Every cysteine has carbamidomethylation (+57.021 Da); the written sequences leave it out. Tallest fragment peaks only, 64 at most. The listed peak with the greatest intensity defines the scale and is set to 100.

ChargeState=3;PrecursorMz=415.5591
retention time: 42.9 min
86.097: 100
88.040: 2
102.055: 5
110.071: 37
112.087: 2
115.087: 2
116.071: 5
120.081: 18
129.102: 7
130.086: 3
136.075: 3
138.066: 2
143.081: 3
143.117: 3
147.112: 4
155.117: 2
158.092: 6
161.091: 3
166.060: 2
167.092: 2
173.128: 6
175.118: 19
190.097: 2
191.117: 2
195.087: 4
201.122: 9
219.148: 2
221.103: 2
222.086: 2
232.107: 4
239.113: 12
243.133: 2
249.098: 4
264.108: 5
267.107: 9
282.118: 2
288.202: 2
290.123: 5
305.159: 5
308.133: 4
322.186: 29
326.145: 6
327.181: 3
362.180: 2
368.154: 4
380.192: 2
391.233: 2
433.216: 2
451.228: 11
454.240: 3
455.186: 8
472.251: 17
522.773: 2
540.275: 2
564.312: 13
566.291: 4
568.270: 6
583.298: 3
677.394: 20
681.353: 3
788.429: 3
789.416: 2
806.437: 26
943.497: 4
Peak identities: 86.10 = L/I immonium, 102.06 = E immonium, 110.07 = H immonium, 112.09 = R-NH3 immonium, 120.08 = F immonium, 158.09 = y1-NH3, 173.13 = a2, 175.12 = y1, 201.12 = b2, 221.10 = int. TH-H2O, 239.11 = int. TH, 243.13 = int. EL, 249.10 = int. HE-H2O, 267.11 = int. HE, 305.16 = y2-NH3, 308.13 = int. STH-H2O, 322.19 = y2, 326.15 = int. STH, 362.18 = int. HEL-H2O, 368.15 = int. THE, 380.19 = int. HEL, 433.22 = y3-H2O, 451.23 = y3, 455.19 = int. STHE, 472.25 = y7++, 522.77 = y8++, 540.28 = a5, 564.31 = y4, 566.29 = y9++, 568.27 = b5, 677.39 = y5, 681.35 = b6, 788.43 = y6-H2O, 789.42 = y6-NH3, 806.44 = y6, 943.50 = y7
Putative IDs:
* LSTHELLEFR 99%
Modified residues: none
Bonds covered: 9 of 9
Organism: Phaeodactylum tricornutum

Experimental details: The origin of the sample is Phaeodactylum tricornutum. Sample details: material: cells. Enzymatic digestion was performed using trypsin. These spectra were measured on Q Exactive Plus.